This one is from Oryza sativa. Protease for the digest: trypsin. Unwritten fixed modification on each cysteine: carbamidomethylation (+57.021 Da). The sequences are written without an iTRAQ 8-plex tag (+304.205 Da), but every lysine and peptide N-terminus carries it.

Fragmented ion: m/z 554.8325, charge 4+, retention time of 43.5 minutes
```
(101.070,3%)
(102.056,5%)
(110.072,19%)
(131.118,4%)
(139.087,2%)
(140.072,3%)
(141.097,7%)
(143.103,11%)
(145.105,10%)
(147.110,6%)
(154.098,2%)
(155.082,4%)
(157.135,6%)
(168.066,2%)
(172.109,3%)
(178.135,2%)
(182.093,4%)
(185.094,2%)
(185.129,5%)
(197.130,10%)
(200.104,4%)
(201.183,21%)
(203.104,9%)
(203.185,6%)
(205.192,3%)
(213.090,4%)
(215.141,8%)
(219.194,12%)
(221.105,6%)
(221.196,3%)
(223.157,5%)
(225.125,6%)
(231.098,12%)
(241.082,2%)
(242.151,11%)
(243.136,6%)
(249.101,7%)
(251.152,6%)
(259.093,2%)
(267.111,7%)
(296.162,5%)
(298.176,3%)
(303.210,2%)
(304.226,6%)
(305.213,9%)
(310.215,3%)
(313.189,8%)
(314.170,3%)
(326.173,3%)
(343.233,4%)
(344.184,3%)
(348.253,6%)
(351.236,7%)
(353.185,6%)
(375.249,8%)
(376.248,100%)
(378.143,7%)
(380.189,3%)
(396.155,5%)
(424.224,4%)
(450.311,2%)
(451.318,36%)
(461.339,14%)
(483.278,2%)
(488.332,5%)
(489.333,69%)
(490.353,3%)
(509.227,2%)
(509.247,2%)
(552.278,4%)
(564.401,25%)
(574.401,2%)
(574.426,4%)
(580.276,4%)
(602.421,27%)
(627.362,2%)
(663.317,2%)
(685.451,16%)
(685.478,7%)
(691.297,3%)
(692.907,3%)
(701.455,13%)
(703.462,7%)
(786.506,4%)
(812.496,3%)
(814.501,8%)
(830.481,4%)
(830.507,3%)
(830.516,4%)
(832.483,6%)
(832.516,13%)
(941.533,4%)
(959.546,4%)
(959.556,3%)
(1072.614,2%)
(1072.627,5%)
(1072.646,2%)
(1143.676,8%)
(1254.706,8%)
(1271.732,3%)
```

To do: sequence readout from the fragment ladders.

From precursor m/z 554.8325 and charge 4+, the neutral mass comes to 2215.301 Da.

y ladder, starting at 19.018 for water plus a proton, read from the C-terminus:
y1 451.318: +432.300 = K(+304.21)
y2 564.401: +113.083 = L/I
y3 701.455: +137.054 = H
y4 830.507: +129.052 = E
y5 959.546: +129.039 = E
y6 1072.627: +113.081 = L/I
y7 1143.676: +71.049 = A
y8 1271.732: +128.056 = Q
Final y -> MH+: 944.58 = a gap (residues unknown)

b ladder as read from the N-terminus, with a proton (1.007) as the base:
b1 376.248: +375.241 = A with the terminal +304.21
b2 489.333: +113.085 = L/I
b3 602.421: +113.088 = L/I
b4 703.462: +101.041 = T
b5 832.516: +129.054 = E

Joining the ladders at b 832.516 and y 1271.732: 113.07 = L/I

Matched to ALLTELQALEEHLK, 2215.304 Da calc. These steps cannot tell L from I.

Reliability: 99%
Explained peaks:
- 101.07: immonium Q
- 102.06: immonium E
- 110.07: immonium H
- 157.14: int(AL-CO)
- 172.11: int(QA-CO)
- 185.13: int(AL)
- 197.13: int(LT-H2O)
- 200.10: int(QA)
- 203.10: int(TE-CO)
- 215.14: int(LT)
- 223.16: int(HL-CO)
- 225.13: int(EL-H2O)
- 231.10: int(TE)
- 241.08: int(EE-H2O)
- 242.15: int(LQ)
- 243.14: int(EL)
- 251.15: int(HL)
- 259.09: int(EE)
- 267.11: int(EH)
- 296.16: int(ALE-H2O)
- 305.21: intact tag
- 313.19: int(LQA)
- 314.17: int(ALE)
- 326.17: int(LTE-H2O)
- 344.18: int(LTE)
- 348.25: a(1)
- 351.24: y(3)++
- 376.25: b(1)
- 451.32: y(1)
- 461.34: a(2)
- 489.33: b(2)
- 564.40: y(2)
- 574.43: a(3)
- 602.42: b(3)
- 627.36: y(8)-H2O++
- 685.45: b(4)-H2O
- 692.91: y(9)++
- 701.46: y(3)
- 703.46: b(4)
- 812.50: y(4)-H2O
- 814.50: b(5)-H2O
- 830.51: y(4)
- 832.52: b(5)
- 941.53: y(5)-H2O
- 959.55: y(5)
- 1072.63: y(6)
- 1143.68: y(7)
- 1254.71: y(8)-NH3
- 1271.73: y(8)